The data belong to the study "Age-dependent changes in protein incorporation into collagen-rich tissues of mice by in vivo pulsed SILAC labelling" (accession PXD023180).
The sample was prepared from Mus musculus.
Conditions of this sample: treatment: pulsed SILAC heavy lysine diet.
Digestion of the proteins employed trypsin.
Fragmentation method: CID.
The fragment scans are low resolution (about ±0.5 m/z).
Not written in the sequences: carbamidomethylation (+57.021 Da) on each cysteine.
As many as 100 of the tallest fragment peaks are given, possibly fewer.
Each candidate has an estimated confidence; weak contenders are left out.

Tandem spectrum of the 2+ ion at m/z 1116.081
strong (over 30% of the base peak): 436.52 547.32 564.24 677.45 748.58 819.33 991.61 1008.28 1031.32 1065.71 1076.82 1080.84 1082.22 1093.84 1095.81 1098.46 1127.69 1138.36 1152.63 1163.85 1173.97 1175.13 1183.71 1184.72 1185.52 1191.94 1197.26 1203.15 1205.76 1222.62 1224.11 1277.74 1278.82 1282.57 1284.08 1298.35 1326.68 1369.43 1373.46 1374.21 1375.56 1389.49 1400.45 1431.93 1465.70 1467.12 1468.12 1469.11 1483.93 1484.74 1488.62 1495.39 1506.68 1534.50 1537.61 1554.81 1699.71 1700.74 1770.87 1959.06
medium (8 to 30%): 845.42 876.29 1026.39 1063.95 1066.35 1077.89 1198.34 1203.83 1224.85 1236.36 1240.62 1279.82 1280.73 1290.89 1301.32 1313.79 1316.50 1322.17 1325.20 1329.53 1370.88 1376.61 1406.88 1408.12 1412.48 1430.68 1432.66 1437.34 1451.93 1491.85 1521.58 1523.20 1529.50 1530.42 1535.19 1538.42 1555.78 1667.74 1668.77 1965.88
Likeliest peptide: M[Oxidation]TLVASEDYGDTLAAIQGLLK[Label:13C(6)]
Assignment confidence: 99%
Alternatives: -
Modified residues: oxidation on M1 and a heavy SILAC label on K21
Elemental formula: C91[13C]6H161N23O34S
Monoisotopic mass: 2230.1498 Da
Intensity explained: 17%
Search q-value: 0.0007
Source protein: Spectrin alpha chain, non-erythrocytic 1 (Sptan1, P16546)
Protein positions: 1890-1910
Taxon: Mus musculus
Neutral mass: 2230.147 Da
Labelled peaks: y4 at 436.52, y5 at 564.24, y6 at 677.45, y7 at 748.58, y12 at 1205.76, y14 at 1483.93, y16 at 1699.71, y17 at 1770.87, b9 at 1026.39, b13 at 1412.48, b15 at 1554.81, b16 at 1667.74, b19 at 1965.88, b8-H2O at 845.42, b15 isotope at 1555.78, b16 isotope at 1668.77